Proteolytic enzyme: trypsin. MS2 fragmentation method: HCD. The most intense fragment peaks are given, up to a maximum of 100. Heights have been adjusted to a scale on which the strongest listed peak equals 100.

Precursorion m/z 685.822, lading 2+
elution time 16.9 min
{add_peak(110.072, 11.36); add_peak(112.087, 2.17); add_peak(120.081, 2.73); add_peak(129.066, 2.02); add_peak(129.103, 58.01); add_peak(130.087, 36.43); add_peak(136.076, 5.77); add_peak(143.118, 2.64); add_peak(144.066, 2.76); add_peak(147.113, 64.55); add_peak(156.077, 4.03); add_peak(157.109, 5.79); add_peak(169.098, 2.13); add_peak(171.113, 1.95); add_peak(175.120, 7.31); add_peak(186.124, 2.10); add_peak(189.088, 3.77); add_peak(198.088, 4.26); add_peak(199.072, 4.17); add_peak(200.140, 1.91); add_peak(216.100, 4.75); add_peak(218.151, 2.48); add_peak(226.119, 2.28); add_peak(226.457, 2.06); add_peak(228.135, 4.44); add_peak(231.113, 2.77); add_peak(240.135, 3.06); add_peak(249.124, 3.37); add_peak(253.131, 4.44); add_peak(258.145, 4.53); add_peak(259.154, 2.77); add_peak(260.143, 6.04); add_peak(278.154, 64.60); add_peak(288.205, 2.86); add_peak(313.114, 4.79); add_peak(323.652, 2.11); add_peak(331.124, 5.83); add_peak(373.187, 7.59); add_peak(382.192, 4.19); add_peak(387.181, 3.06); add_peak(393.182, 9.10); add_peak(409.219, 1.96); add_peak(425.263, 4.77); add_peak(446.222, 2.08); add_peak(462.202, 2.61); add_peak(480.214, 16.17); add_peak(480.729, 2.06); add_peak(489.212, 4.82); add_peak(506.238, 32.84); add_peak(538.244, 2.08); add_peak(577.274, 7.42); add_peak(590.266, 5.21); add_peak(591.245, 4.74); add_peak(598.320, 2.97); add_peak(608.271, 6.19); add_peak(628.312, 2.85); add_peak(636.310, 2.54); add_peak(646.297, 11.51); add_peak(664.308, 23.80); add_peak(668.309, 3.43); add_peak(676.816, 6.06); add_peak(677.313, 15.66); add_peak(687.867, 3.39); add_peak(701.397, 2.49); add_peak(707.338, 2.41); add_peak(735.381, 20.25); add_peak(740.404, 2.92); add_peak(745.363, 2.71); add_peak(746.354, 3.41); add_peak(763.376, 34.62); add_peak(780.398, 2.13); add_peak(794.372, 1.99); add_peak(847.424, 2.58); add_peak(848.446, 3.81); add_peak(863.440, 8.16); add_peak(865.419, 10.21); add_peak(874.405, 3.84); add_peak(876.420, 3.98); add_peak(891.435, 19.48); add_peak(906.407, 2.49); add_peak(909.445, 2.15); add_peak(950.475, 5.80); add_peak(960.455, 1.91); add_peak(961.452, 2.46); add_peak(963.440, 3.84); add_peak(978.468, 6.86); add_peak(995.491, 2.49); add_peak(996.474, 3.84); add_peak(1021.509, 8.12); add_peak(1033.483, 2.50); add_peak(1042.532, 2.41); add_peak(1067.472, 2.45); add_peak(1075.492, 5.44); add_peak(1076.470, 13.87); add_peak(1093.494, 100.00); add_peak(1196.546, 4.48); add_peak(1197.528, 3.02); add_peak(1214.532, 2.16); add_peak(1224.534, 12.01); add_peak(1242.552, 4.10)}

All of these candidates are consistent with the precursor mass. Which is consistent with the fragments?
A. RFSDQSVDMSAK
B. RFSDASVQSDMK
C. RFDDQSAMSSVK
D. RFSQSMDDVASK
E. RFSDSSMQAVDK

Which one? B, RFSDASVQSDMK.

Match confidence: 99%
Explained peaks: imm(R-NH3) = 112.087, imm(F) = 120.081, y1-H2O = 129.103, y1-NH3 = 130.087, y1 = 147.113, int QS-H2O = 198.088, int VQ-CO = 200.140, int QS = 216.100, int VQ = 228.135, int ASV-H2O = 240.135, int ASV = 258.145, y2-H2O = 260.143, y2 = 278.154, int QSD-H2O = 313.114, b6-H2O^2 = 323.652, int QSD = 331.124, b7-H2O^2 = 373.187, b7^2 = 382.192, y3 = 393.182, b8^2 = 446.222, y4-H2O = 462.202, y4 = 480.214, b9-H2O^2 = 480.729, b4-NH3 = 489.212, b4 = 506.238, b10-H2O^2 = 538.244, b5 = 577.274, y5-H2O = 590.266, y5-NH3 = 591.245, y5 = 608.271, a6 = 636.310, b6-H2O = 646.297, b6 = 664.308, precursor-H2O^2 = 676.816, precursor-NH3^2 = 677.313, y6 = 707.338, a7 = 735.381, b7-H2O = 745.363, b7-NH3 = 746.354, b7 = 763.376, y7 = 794.372, a8 = 863.440, y8 = 865.419, b8-NH3 = 874.405, b8 = 891.435, a9 = 950.475, b9-H2O = 960.455, b9 = 978.468, y10 = 1067.472, b10-H2O = 1075.492, b10-NH3 = 1076.470, b10 = 1093.494, a11 = 1196.546, y11 = 1214.532, b11 = 1224.534